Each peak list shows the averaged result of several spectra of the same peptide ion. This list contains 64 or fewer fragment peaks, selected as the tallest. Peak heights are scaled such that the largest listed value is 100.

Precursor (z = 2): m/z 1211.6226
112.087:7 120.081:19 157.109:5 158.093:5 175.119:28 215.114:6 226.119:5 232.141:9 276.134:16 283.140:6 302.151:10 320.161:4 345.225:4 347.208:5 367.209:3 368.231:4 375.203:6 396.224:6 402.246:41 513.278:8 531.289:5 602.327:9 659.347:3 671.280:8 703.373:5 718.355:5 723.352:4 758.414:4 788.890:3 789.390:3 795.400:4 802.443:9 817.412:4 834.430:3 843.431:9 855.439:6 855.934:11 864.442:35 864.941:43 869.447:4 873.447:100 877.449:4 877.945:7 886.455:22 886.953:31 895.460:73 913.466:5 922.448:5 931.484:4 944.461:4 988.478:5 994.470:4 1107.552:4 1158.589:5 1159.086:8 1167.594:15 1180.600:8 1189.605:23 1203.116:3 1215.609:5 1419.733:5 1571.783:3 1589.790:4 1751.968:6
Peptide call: ATFVVDPQGIIQAIEVTAEGIGR, carrying a potassium ion in place of a proton (+37.956 Da) at an undetermined site
Chance of being right: 99%
Marked peaks:
112.087 7 R-17 immonium
120.081 19 F immonium
157.109 5 y1-18
158.093 5 y1-17
175.119 28 y1
215.114 6 y2-17
226.119 5 none
232.141 9 y2
276.134 16 none
283.140 6 PQG internal
302.151 10 b3-18
320.161 4 b3
345.225 4 y3
347.208 5 none
367.209 3 none
368.231 4 none
375.203 6 none
396.224 6 PQGI internal
402.246 41 y4
513.278 8 y5-18
531.289 5 y5
602.327 9 y6
659.347 3 none
671.280 8 b6
703.373 5 y7
718.355 5 none
723.352 4 none
758.414 4 none
788.890 3 none
789.390 3 none
795.400 4 none
802.443 9 y8
817.412 4 none
834.430 3 none
843.431 9 none
855.439 6 none
855.934 11 none
864.442 35 none
864.941 43 none
869.447 4 none
873.447 100 none
877.449 4 none
877.945 7 none
886.455 22 none
886.953 31 none
895.460 73 none
913.466 5 y9-18
922.448 5 none
931.484 4 y9
944.461 4 y18-17(2+)
988.478 5 none
994.470 4 none
1107.552 4 none
1158.589 5 none
1159.086 8 none
1167.594 15 y22-17(2+)
1180.600 8 none
1189.605 23 none
1203.116 3 p-17(2+)
1215.609 5 none
1419.733 5 none
1571.783 3 none
1589.790 4 none
1751.968 6 y17

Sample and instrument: Origin (species): Escherichia coli. Note that fragmentation was by HCD.